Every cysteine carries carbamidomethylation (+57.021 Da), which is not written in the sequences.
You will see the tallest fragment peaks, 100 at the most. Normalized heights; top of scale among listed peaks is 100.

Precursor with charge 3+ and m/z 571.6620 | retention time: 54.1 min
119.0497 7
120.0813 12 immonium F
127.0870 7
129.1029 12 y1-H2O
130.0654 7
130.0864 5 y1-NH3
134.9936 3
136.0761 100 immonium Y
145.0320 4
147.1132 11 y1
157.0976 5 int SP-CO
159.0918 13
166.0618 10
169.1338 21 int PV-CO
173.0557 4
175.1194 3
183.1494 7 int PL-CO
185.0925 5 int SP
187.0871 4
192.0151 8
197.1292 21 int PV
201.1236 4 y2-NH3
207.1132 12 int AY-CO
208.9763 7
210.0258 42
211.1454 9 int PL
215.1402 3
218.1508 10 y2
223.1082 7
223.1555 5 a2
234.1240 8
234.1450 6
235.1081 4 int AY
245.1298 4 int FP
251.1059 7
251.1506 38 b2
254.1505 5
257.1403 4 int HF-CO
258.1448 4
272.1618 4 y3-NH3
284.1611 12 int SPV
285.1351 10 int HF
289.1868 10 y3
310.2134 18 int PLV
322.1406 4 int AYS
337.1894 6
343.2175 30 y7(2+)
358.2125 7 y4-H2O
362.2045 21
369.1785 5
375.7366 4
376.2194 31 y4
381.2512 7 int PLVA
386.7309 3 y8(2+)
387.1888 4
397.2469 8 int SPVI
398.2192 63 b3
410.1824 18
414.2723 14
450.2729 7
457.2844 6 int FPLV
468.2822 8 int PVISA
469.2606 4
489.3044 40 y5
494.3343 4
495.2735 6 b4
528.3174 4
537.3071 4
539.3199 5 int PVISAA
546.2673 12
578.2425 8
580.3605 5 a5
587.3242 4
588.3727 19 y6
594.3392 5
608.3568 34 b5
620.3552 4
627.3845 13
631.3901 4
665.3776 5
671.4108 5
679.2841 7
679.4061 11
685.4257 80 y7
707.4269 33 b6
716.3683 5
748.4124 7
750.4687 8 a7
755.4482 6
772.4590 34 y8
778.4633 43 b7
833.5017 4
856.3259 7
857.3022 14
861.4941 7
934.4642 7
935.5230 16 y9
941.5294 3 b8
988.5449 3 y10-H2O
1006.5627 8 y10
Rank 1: IHFPLVAYSPVISAAK
Conf.: 99%
Modified residues: none | Calculated mass: 1711.9661 Da | Cleavages seen: 14 of 15

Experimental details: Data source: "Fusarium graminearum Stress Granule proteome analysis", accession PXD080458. In terms of species, the sample is from Fusarium graminearum. Cleaved with trypsin. Spectra were acquired on Q Exactive.